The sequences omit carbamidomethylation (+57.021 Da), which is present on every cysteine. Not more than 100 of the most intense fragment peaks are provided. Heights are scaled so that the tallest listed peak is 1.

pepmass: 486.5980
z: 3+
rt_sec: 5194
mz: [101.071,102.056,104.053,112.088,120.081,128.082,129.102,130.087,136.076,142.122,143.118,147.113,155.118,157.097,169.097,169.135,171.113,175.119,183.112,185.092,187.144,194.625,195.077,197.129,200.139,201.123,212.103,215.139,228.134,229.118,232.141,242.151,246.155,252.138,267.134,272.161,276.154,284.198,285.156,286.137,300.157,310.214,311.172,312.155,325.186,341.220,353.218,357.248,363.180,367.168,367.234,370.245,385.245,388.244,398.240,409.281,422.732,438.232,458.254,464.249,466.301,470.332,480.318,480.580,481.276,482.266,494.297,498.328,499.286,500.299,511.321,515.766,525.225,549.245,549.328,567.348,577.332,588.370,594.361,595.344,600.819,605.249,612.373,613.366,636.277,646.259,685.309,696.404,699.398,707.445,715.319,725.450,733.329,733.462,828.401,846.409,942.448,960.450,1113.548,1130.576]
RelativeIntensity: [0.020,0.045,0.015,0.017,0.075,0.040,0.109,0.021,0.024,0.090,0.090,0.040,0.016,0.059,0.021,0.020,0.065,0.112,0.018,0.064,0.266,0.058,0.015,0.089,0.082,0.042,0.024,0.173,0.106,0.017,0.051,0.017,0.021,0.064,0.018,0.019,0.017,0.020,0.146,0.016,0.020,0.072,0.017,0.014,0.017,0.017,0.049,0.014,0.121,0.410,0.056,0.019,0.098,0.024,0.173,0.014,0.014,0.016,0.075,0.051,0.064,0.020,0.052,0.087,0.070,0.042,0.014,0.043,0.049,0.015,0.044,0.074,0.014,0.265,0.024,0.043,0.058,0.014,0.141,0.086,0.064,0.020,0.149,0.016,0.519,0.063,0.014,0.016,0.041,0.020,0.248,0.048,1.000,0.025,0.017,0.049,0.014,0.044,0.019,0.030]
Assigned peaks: 175.119 = y1, 232.141 = y2, 363.180 = y3, 549.245 = y5, 636.277 = y6, 733.329 = y7, 367.168 = y7++, 846.409 = y8, 960.450 = y9, 215.139 = b2, 385.245 = b4, 498.328 = b5, 612.373 = b6, 725.450 = b7, 715.319 = y7-H2O, 828.401 = y8-H2O, 942.448 = y9-H2O, 197.129 = b2-H2O, 310.214 = b3-H2O, 367.234 = b4-H2O, 480.318 = b5-H2O, 594.361 = b6-H2O, 595.344 = b6-NH3, 707.445 = b7-H2O, 187.144 = a2, 357.248 = a4, 470.332 = a5, 143.118 = int IG-CO, 157.097 = int PS-CO, 171.113 = int IG, 185.092 = int PS, 200.139 = int LN-CO, 228.134 = int LN, 272.161 = int TIG, 284.198 = int IGL, 285.156 = int GLN, 325.186 = int NLP, 341.220 = int LNL, 398.240 = int IGLN, 102.056 = imm E, 104.053 = imm M, 112.088 = imm R-NH3
Best hit: ITIGLNLPSGEMGR 0.99
Calculated mass: 1456.7708 Da
Matched intensity: 72%
Bond coverage: 10 of 13
From protein: Aspartate carbamoyltransferase regulatory chain (pyrI, P0A7F5)
Residues: 42-55
Taxon: Escherichia coli
Observed mass: 1456.772 Da
Order taken from the database: I1-T2, I3-G4, G10-E11

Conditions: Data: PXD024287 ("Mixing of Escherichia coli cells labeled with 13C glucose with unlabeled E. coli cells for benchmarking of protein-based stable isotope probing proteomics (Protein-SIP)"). The sample was obtained from Escherichia coli. Benchmark for protein-based stable isotope probing (Protein-SIP) algorithms. Escherichia coli was grown to near-complete labeling on M9 glucose in which 1% or 10% of the glucose was single-carbon (13C2) or fully labeled (13C1-6) 13C glucose, in triplicate cultures. Labeled cells were then mixed with unlabeled cells at fixed ratios (50% to 99% unlabeled) to test quantification of partial labeling. Digestion was done with trypsin. Acquisition details: instrument Q Exactive Plus, fragmentation HCD.